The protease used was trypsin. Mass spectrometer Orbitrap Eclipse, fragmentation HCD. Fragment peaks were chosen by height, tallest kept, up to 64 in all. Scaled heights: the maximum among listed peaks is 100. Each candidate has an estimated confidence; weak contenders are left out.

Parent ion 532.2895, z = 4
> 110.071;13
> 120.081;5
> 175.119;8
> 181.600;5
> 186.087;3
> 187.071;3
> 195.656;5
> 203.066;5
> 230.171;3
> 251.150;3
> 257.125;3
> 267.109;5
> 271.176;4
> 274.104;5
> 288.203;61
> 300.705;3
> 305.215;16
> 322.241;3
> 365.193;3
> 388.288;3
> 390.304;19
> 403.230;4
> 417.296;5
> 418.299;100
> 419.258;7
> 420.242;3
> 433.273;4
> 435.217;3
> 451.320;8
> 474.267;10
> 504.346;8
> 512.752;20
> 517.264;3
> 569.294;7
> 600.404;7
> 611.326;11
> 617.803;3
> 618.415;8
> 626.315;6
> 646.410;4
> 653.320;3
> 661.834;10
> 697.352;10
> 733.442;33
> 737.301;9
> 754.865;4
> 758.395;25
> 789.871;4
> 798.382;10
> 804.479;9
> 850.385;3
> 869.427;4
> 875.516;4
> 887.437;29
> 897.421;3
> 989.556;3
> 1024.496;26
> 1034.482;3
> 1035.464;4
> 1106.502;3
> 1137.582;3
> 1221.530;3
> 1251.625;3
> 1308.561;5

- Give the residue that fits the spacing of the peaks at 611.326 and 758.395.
  Difference 147.069, in line with phenylalanine (F) (residue mass 147.068).

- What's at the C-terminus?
  R, that is, arginine.

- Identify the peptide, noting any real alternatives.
  1) (tmtpro)-IISDAANLHEFHADLR: secure

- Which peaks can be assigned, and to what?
  418.30 (b1) | 288.20 (y2) | 733.44 (b4) | 887.44 (y7) | 1024.50 (y8) | 758.40 (y6) | 512.75 (y8++) | 390.30 (a1) | 305.22 (tag ion) | 110.07 (H immonium) | 611.33 (y5) | 798.38 (y14++) | 474.27 (y4) | 697.35 (y12++) | 661.83 (y11++) | 804.48 (b5) | 175.12 (y1) | 618.42 (b3) | 569.29 (y9++) | 600.40 (b3-H2O) | 626.32 (y10++) | 120.08 (F immonium) | 203.07 (internal SD) | 274.10 (internal SDA) | 267.11 (internal HE) | 403.23 (y3) | 754.87 (y13++) | 789.87 (y14-NH3++) | 271.18 (y2-NH3) | 869.43 (y7-H2O) | 875.52 (b6) | 1251.63 (y10) | 251.15 (internal LH) | 1137.58 (y9) | 989.56 (b7) | 186.09 (internal AN) | 617.80 (y10-NH3++) | 435.22 (y7-H2O++) | 187.07 (internal DA) | 653.32 (y11-NH3++) | 257.13 (internal AAN) | 365.19 (internal NLH)